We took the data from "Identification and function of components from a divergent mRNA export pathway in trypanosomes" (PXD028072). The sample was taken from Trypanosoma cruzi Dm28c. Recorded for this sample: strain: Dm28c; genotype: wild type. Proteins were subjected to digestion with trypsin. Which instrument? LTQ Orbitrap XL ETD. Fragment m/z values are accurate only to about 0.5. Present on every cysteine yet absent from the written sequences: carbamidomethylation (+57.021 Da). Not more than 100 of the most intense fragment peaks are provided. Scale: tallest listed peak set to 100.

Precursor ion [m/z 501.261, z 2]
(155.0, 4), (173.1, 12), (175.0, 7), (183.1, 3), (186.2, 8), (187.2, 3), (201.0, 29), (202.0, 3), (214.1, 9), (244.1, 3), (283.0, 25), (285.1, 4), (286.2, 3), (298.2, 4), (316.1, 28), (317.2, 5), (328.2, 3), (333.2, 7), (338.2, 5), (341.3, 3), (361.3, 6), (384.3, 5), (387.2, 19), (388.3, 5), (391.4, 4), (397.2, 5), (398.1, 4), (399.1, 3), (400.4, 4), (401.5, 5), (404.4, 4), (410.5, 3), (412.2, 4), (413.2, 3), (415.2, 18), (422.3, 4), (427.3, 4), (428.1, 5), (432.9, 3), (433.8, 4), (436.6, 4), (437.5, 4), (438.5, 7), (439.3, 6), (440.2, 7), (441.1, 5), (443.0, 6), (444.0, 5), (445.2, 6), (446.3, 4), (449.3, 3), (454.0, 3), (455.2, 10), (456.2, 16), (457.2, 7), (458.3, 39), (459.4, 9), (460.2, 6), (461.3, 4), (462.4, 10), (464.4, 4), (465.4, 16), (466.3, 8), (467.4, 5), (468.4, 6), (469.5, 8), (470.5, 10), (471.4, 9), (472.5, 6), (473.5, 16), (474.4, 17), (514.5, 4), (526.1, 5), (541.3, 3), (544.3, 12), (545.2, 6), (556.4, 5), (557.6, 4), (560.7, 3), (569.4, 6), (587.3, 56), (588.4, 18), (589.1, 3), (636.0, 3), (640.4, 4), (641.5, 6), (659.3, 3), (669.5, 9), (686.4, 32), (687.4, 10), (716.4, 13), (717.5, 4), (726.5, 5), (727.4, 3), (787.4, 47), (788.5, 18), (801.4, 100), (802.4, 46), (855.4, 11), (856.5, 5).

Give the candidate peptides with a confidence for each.
AEDVEPTLK, probability 99%

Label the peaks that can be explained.
361.3 y3, 458.3 y4, 587.3 y5, 686.4 y6, 801.4 y7, 201.0 b2, 316.1 b3, 415.2 b4, 544.3 b5, 855.4 b8, 183.1 b2-H2O, 298.2 b3-H2O, 397.2 b4-H2O, 173.1 a2, 387.2 a4, 459.4 y4 M+1, 545.2 b5 M+1, 588.4 y5 M+1, 687.4 y6 M+1, 802.4 y7 M+1, 856.5 b8 M+1

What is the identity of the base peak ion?
m/z: 801.4 | Ion: y7 | Description: the last 7 residues (DVEPTLK), charge 1+